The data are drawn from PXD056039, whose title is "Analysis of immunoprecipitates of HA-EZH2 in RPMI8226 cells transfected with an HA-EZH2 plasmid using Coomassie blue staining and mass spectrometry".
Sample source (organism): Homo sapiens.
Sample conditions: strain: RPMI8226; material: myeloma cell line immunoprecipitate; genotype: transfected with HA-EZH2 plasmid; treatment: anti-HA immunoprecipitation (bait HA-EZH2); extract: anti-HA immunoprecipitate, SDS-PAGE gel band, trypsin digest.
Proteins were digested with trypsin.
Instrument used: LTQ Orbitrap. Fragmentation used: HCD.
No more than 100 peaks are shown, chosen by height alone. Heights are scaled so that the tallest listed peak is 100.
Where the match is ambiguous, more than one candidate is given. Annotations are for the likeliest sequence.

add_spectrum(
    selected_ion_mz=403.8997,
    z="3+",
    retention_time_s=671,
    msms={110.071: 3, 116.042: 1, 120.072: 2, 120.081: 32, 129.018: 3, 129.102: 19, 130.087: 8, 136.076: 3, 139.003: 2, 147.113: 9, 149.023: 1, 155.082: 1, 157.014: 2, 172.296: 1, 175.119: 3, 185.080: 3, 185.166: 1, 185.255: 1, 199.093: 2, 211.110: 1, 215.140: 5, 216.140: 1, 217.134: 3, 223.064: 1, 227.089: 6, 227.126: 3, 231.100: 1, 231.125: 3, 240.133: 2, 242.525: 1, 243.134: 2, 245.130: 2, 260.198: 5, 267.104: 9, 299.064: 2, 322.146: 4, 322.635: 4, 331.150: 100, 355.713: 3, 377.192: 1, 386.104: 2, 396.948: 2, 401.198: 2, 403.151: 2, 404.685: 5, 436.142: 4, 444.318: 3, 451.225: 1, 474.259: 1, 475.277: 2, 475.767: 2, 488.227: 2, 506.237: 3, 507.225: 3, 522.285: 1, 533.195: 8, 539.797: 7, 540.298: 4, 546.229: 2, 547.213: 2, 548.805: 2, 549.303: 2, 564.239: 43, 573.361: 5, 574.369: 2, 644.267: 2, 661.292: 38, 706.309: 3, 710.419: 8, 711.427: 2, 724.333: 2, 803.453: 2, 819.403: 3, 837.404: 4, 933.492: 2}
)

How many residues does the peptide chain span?
Its length is 10 residues.

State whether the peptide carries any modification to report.
Modifications to report: none.

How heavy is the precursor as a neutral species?
From (m/z − 1.00728) × 3 we get 1208.677 Da.

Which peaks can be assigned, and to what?
y1 (147.113), y2 (260.198), y4 (444.318), y5 (573.361), y6 (710.419), y6^2 (355.713), y9^2 (548.805), b2 (243.134), b7 (837.404), y1-H2O (129.102), y1-NH3 (130.087), y8-H2O^2 (475.277), y8-NH3^2 (475.767), y9-H2O^2 (539.797), b7-H2O (819.403), a2 (215.140), imm. H (110.071), y9-H2O^2 M+1 (540.298), y9^2 M+1 (549.303), y5 M+1 (574.369), y6 M+1 (711.427)

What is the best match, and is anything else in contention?
LEEKHEALLK, 0.99

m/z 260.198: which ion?
m/z 260.198 represents y2, namely the last 2 residues (LK), charge 1+.